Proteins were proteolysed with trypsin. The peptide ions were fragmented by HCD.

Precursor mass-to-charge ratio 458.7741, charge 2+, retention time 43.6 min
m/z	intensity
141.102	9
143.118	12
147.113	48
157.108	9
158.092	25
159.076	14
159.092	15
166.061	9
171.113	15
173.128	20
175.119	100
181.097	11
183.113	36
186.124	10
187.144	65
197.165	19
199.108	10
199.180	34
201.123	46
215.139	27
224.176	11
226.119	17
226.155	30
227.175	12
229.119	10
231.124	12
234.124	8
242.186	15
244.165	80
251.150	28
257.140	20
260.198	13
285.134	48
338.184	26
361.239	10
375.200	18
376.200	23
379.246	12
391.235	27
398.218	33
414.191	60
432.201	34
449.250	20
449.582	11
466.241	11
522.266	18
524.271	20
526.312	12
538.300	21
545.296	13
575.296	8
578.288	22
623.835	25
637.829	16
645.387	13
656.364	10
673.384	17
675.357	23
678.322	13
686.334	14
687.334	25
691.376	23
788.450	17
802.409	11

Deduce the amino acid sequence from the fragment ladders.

The precursor sits at m/z 458.7741 with charge 2+, so the neutral mass is 915.534 Da.

y ladder, read from the C-terminal end, beginning with water plus a proton (19.018):
y1 147.113: +128.095 = K
y2 244.165: +97.052 = P
y3 391.235: +147.070 = F
y4 538.300: +147.065 = F
y5 675.357: +137.057 = H
y6 788.450: +113.093 = L/I
What is left from the last y ion to MH+: 128.09 = K

In the b series, reading runs from the N-terminus and begins at a proton (1.007):
b2 242.186: +241.179 = a gap consistent with K + L/I
b3 379.246: +137.060 = H
b4 526.312: +147.066 = F
b5 673.384: +147.072 = F
Delta mass, final b ion to full peptide (MH+ minus water): 225.15 = a gap consistent with K + P

Match: KLHFFPK, calculated mass 915.533 Da. These steps cannot tell L from I.

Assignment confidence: 99%
Peaks accounted for: 147.113 y1, 224.176 b2-H2O, 226.155 y2-H2O, 242.186 b2, 244.165 y2, 338.184 y5^2, 361.239 b3-H2O, 379.246 b3, 391.235 y3, 398.218 int LHF, 432.201 int HFF, 526.312 b4, 538.300 y4, 645.387 a5, 656.364 b5-NH3, 673.384 b5, 675.357 y5, 788.450 y6